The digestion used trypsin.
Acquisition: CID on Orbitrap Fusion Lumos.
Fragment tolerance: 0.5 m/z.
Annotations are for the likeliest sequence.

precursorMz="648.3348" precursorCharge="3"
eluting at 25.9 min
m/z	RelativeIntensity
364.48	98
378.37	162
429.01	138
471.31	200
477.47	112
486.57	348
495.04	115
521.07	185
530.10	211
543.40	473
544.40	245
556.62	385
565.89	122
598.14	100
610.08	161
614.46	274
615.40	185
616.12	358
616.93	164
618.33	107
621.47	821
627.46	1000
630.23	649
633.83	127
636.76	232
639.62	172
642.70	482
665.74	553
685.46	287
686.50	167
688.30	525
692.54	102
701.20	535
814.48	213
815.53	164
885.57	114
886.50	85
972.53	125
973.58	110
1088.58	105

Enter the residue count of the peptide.
17 amino acid residues.

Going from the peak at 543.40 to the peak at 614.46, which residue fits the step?
Observed 71.06, residue mass 71.04, matched to alanine (A).

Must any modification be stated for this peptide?
Yes, the peptide bears a TMT 6/10/11-plex tag on the N-terminus and oxidation on M2.

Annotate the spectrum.
543.40 y5, 614.46 y6, 685.46 y7, 814.48 y8, 885.57 y9, 972.53 y10, 618.33 b4, 378.37 b5^2, 429.01 b6^2, 530.10 b8^2, 630.23 b10^2, 665.74 b11^2, 701.20 b12^2, 521.07 b8-18^2, 556.62 b9-18^2, 486.57 b7^2 or y10^2, 642.70 p-18^3, 686.50 y7 isotope

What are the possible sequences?
1) (tmt)-AM(ox)IGHTDSAEAAPGTIR (near certain)

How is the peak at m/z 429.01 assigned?
m/z 429.01 is labelled b6^2, which refers to the first 6 residues (AMIGHT), charge 2+.

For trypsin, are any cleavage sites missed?
None present.

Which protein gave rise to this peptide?
Nucleoside diphosphate kinase, mitochondrial (NME4, O00746), residues 122 to 138.

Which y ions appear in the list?
y5, y6, y7, y8, y9 and y10.